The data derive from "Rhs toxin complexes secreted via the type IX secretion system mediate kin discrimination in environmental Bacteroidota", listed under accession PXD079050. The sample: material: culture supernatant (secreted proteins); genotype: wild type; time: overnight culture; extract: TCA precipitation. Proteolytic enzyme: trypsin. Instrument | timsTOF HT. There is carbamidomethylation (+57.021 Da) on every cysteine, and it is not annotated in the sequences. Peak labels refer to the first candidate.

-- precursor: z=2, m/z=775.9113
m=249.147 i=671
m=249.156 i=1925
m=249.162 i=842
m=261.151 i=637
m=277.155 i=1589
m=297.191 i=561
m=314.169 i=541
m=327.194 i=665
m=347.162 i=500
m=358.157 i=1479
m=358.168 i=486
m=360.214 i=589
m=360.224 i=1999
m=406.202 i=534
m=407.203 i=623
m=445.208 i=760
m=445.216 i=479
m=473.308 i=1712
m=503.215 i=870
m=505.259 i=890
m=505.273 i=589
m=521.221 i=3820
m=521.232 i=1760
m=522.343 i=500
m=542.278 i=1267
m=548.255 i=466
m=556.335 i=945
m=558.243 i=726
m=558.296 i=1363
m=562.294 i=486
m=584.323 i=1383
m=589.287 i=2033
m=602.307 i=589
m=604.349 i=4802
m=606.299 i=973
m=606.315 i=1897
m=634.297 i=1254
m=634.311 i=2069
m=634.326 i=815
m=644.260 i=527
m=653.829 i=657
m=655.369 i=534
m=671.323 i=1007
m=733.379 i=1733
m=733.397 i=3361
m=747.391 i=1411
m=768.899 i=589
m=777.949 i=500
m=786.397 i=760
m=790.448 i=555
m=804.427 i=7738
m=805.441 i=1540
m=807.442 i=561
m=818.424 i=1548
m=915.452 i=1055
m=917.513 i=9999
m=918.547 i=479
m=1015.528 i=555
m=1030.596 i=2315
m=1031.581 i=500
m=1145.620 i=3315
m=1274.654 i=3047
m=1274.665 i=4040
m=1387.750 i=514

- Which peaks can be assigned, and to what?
  y3+ +VNK = 360.224; y4+ +L = 473.308; y5+ +M = 604.349; y6+ +E = 733.397; y7+ +A = 804.427; y8+ +L = 917.513; y9+ +L = 1030.596; y10+ +D = 1145.620; y11+ +E = 1274.665; y12+ +I = 1387.750; b2+ +YI = 277.155; b4+ +ED = 521.221; b5+ +L = 634.311; b6+ +L = 747.391; b7+ +A = 818.424; b4-H2O+ = 503.215; a2+ = 249.162; a5+ = 606.315; int LAE = 314.169; int LAEM = 445.208

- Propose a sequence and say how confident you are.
  1. YIEDLLAEMLVNK (high)

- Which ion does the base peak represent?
  Assignment for m/z 917.513: y8+, i.e. the last 8 residues (LAEMLVNK), charge 1+.

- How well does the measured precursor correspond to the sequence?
  Calculated m/z: 775.9104; error: +1.2 ppm.